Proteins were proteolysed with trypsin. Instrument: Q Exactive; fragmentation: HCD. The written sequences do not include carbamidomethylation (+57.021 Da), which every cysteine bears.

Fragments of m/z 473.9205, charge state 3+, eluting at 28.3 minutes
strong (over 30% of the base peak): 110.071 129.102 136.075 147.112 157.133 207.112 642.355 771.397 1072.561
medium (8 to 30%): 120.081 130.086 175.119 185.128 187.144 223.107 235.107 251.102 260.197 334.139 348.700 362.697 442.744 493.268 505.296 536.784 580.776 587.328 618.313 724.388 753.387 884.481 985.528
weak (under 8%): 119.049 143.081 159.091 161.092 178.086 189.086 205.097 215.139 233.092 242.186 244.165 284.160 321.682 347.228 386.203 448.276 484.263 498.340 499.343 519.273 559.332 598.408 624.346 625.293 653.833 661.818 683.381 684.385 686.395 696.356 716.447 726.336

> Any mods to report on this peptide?
None.

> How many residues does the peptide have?
Residue count: 13.

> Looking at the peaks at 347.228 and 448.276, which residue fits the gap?
The observed gap, 101.048, agrees with the residue mass of threonine (T), 101.048.

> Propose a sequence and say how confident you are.
LAYSTLEHGTSLK
Posterior probability: 0.99

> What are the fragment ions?
ion	m/z
immonium H	110.071
y1-H2O	129.102
y1-NH3	130.086
immonium Y	136.075
y1	147.112
a2	157.133
internal-ST-CO	161.092
b2	185.128
internal-TL-CO	187.144
internal-ST	189.086
internal-AY-CO	207.112
internal-TL	215.139
internal-YS-CO	223.107
internal-YS-H2O	233.092
internal-AY	235.107
y2-H2O	242.186
internal-YS	251.102
y2	260.197
y6++	321.682
y3	347.228
y7++	386.203
y8++	442.744
y4	448.276
y9-H2O++	484.263
y9++	493.268
y5	505.296
y10++	536.784
b11++	580.776
y11++	618.313
y6-H2O	624.346
y6	642.355
y12++	653.833
y7-H2O	753.387
y7	771.397
y8	884.481
y9	985.528
y10	1072.561

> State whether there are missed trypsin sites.
None were missed.